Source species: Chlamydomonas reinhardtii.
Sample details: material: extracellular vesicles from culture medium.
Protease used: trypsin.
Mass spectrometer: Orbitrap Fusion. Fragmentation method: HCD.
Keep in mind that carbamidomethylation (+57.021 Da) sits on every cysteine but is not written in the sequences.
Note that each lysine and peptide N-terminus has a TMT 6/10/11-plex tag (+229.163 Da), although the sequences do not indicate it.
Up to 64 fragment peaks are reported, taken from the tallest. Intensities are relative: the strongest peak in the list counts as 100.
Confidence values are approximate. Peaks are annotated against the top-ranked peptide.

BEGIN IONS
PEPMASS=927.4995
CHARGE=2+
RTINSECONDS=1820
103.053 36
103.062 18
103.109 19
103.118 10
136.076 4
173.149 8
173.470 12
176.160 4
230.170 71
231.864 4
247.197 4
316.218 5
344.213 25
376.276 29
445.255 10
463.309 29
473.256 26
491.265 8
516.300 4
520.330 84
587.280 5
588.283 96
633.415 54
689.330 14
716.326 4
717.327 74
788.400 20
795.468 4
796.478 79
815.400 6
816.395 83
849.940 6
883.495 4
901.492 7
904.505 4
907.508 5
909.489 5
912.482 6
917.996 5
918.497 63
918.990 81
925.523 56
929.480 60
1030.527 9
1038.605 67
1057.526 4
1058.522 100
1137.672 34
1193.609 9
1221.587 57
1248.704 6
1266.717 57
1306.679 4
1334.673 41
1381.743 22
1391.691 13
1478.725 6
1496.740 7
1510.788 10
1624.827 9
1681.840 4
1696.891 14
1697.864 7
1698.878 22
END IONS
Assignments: y1 376.276, y2 463.309, y3 520.330, y4 633.415, y5 796.478, y6 925.523, y7 1038.605, y8 1137.672, y9 1266.717, y10 1381.743, y11 1510.788, b1 344.213, b2 473.256, b3 588.283, b4 717.327, b5 816.395, b6 929.480, b7 1058.522, b8 1221.587, b9 1334.673, b10 1391.691, b11 1478.725, y6-H2O 907.508, y9-H2O 1248.704, a1 316.218, a4 689.330, a5 788.400, a7 1030.527, a9 1306.679, parent-H2O 2+ 918.497, parent-NH3 2+ 918.990, immonium Y 136.076, whole tag 230.170
Assignment: NEDEVLEYLGSK (very strong, 99%)
Elemental formula: C76[13C]8H134N16[15N]2O28
Calculated mass: 1852.9824 Da
Error: +1.1 ppm
Intensity explained: 84%
Taxon: Chlamydomonas reinhardtii
Order taken from the database: none